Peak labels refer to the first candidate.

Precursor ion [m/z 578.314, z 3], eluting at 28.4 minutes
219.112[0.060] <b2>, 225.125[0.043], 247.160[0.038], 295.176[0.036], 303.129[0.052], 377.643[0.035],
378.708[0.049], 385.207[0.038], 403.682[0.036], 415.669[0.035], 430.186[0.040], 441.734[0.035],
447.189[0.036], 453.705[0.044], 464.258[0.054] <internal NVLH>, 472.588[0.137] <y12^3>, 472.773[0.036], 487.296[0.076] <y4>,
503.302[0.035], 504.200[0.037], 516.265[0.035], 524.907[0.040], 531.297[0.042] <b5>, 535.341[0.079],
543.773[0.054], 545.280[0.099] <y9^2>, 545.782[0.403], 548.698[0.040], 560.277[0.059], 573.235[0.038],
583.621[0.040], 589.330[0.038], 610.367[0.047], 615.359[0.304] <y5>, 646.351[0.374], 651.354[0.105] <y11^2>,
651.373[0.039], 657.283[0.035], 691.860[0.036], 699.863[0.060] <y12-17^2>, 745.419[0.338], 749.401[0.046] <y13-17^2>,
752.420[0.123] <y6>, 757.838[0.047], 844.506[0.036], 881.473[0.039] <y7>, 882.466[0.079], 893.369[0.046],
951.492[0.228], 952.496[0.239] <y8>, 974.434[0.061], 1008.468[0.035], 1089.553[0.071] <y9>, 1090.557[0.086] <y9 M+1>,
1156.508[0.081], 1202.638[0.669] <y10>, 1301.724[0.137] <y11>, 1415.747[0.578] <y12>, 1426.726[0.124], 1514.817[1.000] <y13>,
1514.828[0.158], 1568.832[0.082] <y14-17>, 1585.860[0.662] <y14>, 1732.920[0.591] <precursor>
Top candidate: FAVNVLHAEHQQLAR
Est. probability: 99%
Mods: none; Calculated mass: 1731.9169 Da; Backbone bonds with an ion: 11 of 14; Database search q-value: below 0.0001; Protein: FMN reductase (CCNA_02358, A0A0H3CAG3); Residues: 81-95; Protein's organism: Caulobacter vibrioides; Precursor neutral mass: 1731.920 Da; Residues the ladder does not order: Q12-R15

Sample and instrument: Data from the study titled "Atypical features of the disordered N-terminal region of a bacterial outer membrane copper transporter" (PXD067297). The biological material was derived from Caulobacter vibrioides NA1000. Conditions of this sample: strain: NA1000; medium: PYE. Enzyme used for proteolysis: trypsin. Note that the instrument was timsTOF Pro.